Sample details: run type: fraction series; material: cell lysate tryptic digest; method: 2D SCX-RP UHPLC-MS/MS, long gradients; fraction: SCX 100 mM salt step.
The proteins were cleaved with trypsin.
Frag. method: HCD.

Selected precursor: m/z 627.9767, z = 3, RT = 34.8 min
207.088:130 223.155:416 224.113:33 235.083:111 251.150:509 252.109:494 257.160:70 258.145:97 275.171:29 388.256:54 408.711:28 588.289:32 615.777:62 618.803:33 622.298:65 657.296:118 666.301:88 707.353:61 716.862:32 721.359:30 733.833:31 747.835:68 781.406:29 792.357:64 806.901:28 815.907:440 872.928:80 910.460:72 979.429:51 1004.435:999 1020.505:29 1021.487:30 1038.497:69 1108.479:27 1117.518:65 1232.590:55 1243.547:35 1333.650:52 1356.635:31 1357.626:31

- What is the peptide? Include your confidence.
  HNPTVTGHQEQ(deam)TYLQK [confident]

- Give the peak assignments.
  b2+ = 252.109; y14++ = 815.907; b12-H2O++ = 657.296; b2-NH3+ = 235.083; y2-NH3+ = 258.145; b12++ = 666.301; y15++ = 872.928; y7+ = 910.460; y2-H2O+ = 257.160; b13++ = 747.835; precursor-NH3+++ = 622.298; b11++ = 615.777; b7+ = 707.353; y10+ = 1232.590; y3+ = 388.256; y11+ = 1333.650; a2+ = 224.113; y9++ = 588.289; y12++ = 716.862; y8-NH3+ = 1021.487; y8-H2O+ = 1020.505; y2+ = 275.171; y6+ = 781.406; y14-H2O++ = 806.901